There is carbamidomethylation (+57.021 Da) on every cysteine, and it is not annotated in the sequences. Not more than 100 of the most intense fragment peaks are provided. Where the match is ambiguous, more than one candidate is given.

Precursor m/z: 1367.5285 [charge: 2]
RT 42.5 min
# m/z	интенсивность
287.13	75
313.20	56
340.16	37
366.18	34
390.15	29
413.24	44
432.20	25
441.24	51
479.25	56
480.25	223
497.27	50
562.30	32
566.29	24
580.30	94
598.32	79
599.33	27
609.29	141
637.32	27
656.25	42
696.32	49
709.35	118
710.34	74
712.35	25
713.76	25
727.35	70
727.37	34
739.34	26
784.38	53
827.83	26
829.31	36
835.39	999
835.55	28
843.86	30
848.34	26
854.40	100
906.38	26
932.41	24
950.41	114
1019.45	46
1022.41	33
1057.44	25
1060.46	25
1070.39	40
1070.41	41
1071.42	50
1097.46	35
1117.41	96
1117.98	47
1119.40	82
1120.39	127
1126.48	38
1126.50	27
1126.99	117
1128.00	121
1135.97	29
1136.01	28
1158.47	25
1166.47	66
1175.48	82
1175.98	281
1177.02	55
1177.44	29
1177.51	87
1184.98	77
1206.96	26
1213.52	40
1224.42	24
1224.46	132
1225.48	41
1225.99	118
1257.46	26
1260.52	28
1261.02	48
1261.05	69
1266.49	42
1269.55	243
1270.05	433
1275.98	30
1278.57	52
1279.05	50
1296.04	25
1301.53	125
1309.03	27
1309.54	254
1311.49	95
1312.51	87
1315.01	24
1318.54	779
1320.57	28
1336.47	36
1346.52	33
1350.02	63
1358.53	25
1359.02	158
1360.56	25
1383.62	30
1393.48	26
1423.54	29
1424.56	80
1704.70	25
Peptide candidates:
1. GQTPLTEGS[Phospho]EDLDGHS[Phospho]DPEESFAR	99%
Modifications: phosphorylation on S9 and phosphorylation on S16 | Elemental formula: C106H162N30O51P2 | Monoisotopic mass: 2733.0480 Da | Share of listed intensity explained: 50% | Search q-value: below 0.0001 | Organism: Homo sapiens | Measured neutral mass: 2733.042 Da
Matched peaks: b3 287.13; b4-H2O 366.18; int. TPLT 413.24; b5-H2O 479.25; y4 480.25; b5 497.27; b6-H2O 580.30; b6 598.32; y5 609.29; b7-H2O 709.35; b7-NH3 710.34; y12 2+ 713.76; b7 727.37; b8 784.38; y14 2+ 827.83; y7 835.39; y8-H2O 932.41; y8 950.41; y9-H3PO4 1019.45; y19-H3PO4 2+ 1070.41; b11-H3PO4 1097.46; y9 1117.41; y19 2+ 1119.40; y21-H3PO4 2+ 1175.48; b11-H2O 1177.44; y11-H3PO4 1213.52; y21 2+ 1224.46; y22-H3PO4 2+ 1225.99; y11 1311.49; prec-H3PO4 2+ 1318.54; prec-H2O 2+ 1358.53; prec-NH3 2+ 1359.02; b13 1423.54

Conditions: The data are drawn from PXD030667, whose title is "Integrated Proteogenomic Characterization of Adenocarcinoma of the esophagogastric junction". Species of origin: Homo sapiens. The protease here was trypsin. Tandem mass spectra were obtained on autoflex.